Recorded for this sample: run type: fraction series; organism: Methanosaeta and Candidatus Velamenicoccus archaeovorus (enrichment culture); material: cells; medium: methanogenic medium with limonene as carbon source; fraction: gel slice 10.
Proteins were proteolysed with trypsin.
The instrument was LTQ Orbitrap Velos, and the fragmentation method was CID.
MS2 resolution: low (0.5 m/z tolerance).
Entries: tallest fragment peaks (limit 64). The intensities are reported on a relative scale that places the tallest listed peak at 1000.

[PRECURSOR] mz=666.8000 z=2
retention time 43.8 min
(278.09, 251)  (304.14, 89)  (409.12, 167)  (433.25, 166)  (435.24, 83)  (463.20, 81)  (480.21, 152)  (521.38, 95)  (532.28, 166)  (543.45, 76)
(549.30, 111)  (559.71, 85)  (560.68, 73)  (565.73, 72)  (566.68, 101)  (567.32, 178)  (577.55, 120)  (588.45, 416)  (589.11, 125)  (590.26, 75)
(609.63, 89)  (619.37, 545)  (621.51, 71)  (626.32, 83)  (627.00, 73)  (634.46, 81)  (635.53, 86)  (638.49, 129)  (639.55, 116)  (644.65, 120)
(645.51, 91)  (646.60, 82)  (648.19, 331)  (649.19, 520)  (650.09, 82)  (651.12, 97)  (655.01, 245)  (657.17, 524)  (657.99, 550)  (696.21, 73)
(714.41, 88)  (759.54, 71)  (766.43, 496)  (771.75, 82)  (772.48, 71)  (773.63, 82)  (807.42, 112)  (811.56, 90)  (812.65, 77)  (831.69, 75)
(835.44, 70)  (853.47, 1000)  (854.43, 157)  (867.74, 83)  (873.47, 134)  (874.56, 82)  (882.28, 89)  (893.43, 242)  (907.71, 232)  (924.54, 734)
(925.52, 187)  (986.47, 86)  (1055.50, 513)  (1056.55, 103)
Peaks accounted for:
- y2, 304.14
- y3, 433.25
- y4, 532.28
- y5, 619.37
- y6, 766.43
- y7, 853.47
- y8, 924.54
- y9, 1055.50
- b2, 278.09
- b3, 409.12
- b4, 480.21
- b5, 567.32
- b6, 714.41
- y7-H2O, 835.44
- b4-NH3, 463.20
- b5-H2O, 549.30
- b6-H2O, 696.21
- precursor-H2O^2+, 657.99
- y7 M+1, 854.43
- y8 M+1, 925.52
- y9 M+1, 1056.55
Proposed sequence: YNMASFSVEER
Confidence: confident
Alternatives: n/a
Modified residues: none
Precursor mass error: +2.9 ppm
Cleavages seen: 8 of 10
Neutral mass: 1331.585 Da